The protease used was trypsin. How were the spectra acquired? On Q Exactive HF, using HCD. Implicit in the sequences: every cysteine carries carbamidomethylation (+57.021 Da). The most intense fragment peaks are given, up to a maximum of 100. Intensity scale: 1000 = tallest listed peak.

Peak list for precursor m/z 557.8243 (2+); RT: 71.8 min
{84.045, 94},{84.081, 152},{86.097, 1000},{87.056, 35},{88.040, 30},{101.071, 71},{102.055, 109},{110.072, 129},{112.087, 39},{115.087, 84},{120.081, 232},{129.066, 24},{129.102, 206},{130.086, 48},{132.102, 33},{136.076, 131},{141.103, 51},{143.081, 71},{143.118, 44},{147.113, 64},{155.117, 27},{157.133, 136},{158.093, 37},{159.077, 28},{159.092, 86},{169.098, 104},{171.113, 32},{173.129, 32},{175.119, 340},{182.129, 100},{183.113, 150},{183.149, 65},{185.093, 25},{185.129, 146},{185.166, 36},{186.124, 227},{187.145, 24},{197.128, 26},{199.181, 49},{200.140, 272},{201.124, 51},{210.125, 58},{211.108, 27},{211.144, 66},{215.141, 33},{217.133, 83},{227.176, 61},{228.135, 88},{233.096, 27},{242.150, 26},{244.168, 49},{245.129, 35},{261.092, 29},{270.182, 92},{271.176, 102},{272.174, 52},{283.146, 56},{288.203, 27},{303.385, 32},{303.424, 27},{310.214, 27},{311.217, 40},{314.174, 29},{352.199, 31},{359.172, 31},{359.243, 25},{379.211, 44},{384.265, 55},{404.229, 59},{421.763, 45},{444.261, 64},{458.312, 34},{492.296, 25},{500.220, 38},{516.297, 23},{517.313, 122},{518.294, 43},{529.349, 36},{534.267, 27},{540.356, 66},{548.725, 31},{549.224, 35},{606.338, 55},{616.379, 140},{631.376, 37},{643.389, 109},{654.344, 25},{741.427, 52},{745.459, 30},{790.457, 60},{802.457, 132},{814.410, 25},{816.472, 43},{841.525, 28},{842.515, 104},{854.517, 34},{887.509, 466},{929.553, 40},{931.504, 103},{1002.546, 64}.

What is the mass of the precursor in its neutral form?
Subtract 1.00728 from the m/z and multiply the result by 2: 1113.634 Da.

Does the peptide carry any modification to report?
No modification to report.

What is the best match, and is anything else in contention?
QVPFNAVALR [99%]

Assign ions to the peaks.
84.045 is immonium Q-NH3 | 86.097 is immonium L/I | 87.056 is immonium N | 101.071 is a1 | 112.087 is immonium R-NH3 | 120.081 is immonium F | 158.093 is y1-NH3 | 175.119 is y1 | 200.140 is a2 | 210.125 is b2-H2O | 211.108 is b2-NH3 | 228.135 is b2 | 242.150 is internal AVA | 271.176 is y2-NH3 | 288.203 is y2 | 359.172 is internal PFN | 359.243 is y3 | 444.261 is y8^2+ | 458.312 is y4 | 529.349 is y5 | 643.389 is y6 | 790.457 is y7 | 887.509 is y8

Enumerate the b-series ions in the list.
b2.

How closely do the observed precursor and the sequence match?
The calculated value is m/z 557.8220, and the resulting error is +4.1 ppm.

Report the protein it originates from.
Polynucleotide 5'-hydroxyl-kinase NOL9 (NOL9, Q5SY16), residues 549 to 558.

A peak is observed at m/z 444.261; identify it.
The peak at m/z 444.261 is the ion y8^2+, which here means the last 8 residues (PFNAVALR), charge 2+.